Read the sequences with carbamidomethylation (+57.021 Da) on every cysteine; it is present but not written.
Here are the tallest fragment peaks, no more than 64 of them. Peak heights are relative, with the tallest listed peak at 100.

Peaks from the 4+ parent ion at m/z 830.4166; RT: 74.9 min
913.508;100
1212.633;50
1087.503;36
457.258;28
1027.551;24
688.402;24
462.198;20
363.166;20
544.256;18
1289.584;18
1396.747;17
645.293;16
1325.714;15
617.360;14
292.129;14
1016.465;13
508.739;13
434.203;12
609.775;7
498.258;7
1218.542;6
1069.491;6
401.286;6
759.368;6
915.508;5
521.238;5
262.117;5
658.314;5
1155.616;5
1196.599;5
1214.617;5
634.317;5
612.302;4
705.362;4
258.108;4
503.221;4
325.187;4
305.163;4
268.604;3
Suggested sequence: FGGAEPVTAEGAMALASAYQAIGQNPQATDLIR
P(correct): 99%
Precursor mass error: +0.7 ppm
Cleavages seen: 17 of 32
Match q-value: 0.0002
Protein match: Soluble lytic murein transglycosylase SdpA (sdpA, A0A0H3C7P1)
Species: Caulobacter vibrioides
Specificity: one end was not made by the enzyme
Fragment ions: 913.51 y8; 1212.63 y11; 1087.50 b12; 457.26 y8^2+; 1027.55 y9; 688.40 y6; 462.20 b5; 363.17 AYQ internal; 1289.58 b14; 1396.75 y13; 1325.71 y12; 617.36 y5; 292.13 YQ internal; 1016.47 b11; 434.20 a5; 498.26 PVTAE internal; 1218.54 b13; 1069.49 b12-H2O; 401.29 y3; 759.37 b8; 262.12 b3; 658.31 b7; 1155.62 y10; 258.11 GAE internal

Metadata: The sample originates from Caulobacter vibrioides. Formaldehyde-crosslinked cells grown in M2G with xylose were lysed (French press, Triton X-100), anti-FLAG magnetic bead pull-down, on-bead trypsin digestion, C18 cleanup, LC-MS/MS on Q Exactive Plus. Enzyme used for proteolysis: trypsin. Run on Q Exactive Plus, fragmented with HCD.